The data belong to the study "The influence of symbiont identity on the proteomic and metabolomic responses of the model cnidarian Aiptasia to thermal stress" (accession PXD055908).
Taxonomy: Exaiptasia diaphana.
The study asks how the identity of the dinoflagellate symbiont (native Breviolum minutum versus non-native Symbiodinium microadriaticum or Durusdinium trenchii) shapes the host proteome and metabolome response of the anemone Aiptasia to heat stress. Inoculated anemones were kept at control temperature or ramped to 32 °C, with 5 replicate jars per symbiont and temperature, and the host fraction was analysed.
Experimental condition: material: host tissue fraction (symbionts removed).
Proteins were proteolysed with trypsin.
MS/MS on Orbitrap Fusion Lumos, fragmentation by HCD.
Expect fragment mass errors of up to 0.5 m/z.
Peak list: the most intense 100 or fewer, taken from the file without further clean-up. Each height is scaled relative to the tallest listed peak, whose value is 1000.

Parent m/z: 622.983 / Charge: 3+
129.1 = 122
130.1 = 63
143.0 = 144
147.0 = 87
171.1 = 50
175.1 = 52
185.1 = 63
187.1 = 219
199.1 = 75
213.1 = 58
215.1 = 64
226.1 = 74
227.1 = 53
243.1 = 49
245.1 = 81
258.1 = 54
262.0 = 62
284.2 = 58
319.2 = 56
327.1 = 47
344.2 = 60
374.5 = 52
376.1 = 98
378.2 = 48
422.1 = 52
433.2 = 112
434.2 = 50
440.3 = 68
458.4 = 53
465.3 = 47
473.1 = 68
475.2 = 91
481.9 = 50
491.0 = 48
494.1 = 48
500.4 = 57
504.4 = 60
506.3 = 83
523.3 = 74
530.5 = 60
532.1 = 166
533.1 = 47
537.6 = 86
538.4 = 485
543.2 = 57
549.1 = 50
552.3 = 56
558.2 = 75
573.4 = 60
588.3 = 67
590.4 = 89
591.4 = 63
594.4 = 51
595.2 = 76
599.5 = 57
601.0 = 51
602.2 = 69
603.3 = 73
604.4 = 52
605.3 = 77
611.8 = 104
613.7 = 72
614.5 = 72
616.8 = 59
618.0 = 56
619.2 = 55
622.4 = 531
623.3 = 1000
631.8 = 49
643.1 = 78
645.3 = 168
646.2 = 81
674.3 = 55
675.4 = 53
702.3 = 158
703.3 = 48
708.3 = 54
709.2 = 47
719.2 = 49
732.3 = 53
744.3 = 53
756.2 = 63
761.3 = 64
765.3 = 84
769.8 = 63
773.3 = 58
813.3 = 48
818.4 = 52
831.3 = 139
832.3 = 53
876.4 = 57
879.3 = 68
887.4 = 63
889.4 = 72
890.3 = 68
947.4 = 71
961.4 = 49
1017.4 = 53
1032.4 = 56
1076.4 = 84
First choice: TINH(cam)LENTNQGLVNDK (probable)
Modified residues: carbamidomethylation on H4; Chemical formula: C77H127N25O29; Bonds covered: 12 of 15; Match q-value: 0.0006; Source protein: Uncharacterized protein (A0A913WWE5); Order not shown by the fragments: T1-I2, H4-E6
Labelled peaks:
mz,ion
187.1,a2
645.3,y6
129.1,y1-18
611.8,b10^2
376.1,y3
475.2,y4
147.0,y1
765.3,b6
646.2,y6 isotope
440.3,b7^2
879.3,b7
588.3,y5
215.1,b2
887.4,y8
769.8,y13^2
262.0,y2
773.3,y7